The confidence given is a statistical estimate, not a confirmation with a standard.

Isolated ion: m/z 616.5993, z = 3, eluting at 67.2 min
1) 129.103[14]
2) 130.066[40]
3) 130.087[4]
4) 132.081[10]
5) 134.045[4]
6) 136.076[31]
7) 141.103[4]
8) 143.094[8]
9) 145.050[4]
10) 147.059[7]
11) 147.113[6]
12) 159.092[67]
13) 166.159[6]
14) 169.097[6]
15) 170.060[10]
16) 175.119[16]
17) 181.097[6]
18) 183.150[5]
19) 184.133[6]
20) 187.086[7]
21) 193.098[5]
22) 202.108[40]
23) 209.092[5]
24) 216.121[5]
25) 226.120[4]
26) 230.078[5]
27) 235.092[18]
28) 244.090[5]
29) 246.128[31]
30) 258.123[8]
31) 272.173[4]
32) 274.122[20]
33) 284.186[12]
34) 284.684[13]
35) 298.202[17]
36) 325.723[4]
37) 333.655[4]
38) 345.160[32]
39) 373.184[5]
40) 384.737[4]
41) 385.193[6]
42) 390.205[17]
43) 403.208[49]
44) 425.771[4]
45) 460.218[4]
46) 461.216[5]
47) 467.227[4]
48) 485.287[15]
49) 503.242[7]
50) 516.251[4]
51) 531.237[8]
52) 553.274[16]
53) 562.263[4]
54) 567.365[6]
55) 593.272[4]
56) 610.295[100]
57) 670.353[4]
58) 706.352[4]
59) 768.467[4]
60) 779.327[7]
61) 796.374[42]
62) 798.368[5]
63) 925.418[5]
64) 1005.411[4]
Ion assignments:
| m/z | ion |
|---|---|
| 175.12 | y1 +R |
| 553.27 | y4 +YSQ |
| 610.30 | y5 +G |
| 796.37 | y6 +W |
| 925.42 | y7 +E |
| 274.12 | b2 +C(pam)V |
| 345.16 | b3 +A |
| 531.24 | b4 +W |
| 373.18 | y3-17 |
| 593.27 | y5-17 |
| 779.33 | y12-17(2+) |
| 147.06 | a1 |
| 246.13 | a2 |
| 503.24 | a4 |
| 230.08 | int DN |
| 258.12 | int AW |
| 136.08 | immonium Y |
| 159.09 | immonium W |
Candidate: C(pam)VAWYDNEWGYSQR
How sure: 0.75
Observed mass: 1846.776 Da

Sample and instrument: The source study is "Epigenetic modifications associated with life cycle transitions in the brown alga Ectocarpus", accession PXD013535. The material is from Ectocarpus siliculosus. Conditions of this sample: strain: Ec32; material: histones from isolated nuclei; extract: acid-extracted histones, SDS-PAGE gel band, protease digest. Protease used: trypsin. MS instrument: Q Exactive HF-X | fragmentation: HCD.